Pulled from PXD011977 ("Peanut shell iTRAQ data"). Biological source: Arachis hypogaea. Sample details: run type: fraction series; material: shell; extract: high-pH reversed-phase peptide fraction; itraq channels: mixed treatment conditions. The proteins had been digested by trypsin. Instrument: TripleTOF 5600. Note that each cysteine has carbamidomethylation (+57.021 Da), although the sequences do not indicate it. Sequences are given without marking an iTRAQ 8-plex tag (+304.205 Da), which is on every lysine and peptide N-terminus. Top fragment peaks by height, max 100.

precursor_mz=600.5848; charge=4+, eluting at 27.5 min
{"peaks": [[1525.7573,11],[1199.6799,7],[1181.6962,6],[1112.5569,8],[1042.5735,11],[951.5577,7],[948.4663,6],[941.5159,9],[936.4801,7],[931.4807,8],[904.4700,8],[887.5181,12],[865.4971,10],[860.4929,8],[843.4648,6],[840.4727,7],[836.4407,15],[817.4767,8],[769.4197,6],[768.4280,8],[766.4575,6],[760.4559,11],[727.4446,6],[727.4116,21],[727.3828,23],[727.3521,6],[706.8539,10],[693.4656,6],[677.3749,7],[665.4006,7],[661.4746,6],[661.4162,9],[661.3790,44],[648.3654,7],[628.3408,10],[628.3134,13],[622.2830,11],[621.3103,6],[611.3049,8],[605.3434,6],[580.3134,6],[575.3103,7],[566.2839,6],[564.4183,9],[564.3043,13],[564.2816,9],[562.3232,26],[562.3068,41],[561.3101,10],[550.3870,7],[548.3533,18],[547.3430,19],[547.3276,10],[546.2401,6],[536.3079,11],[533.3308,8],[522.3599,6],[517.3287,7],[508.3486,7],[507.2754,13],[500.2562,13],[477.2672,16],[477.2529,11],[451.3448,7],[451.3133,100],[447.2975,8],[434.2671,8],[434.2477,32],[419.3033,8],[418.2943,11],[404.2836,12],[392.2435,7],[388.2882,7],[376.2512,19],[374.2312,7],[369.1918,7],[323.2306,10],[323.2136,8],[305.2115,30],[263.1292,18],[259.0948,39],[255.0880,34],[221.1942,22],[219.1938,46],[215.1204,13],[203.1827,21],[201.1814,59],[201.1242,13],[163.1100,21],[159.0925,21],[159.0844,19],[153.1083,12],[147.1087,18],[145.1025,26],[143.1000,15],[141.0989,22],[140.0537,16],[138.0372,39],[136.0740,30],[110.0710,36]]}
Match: GDSLNASYYHIVNPLK
Match confidence: 0.90
Lower-ranked matches: none
PTMs: only the fixed ones
Elemental formula: C95[13C]14H171N27[15N]2O31
Calculated monoisotopic mass: 2398.3106 Da
Intensity explained: 19%
Cleavages seen: 7 of 15
Taxon: Arachis hypogaea
Measured neutral mass: 2398.310 Da
Stretches of unproven order: G1-D2, N5-Y8, Y9-H10, V12-L15
Interpreted peaks: 451.31 y1; 477.27 b2; 564.30 b3; 677.37 b4; 1112.56 b8; 706.85 b10 2+; 1525.76 b11; 931.48 b7-H2O; 536.31 a3; 110.07 imm(H); 136.07 imm(Y); 305.21 cleaved tag
Likely interfering peptide: AADVVTTIVQNNPR, charge 3, m/z 601.34; its peaks: 500.26 y4; 727.38 y6; 760.46 b5; 840.47 y7; 941.52 y8; 1042.57 y9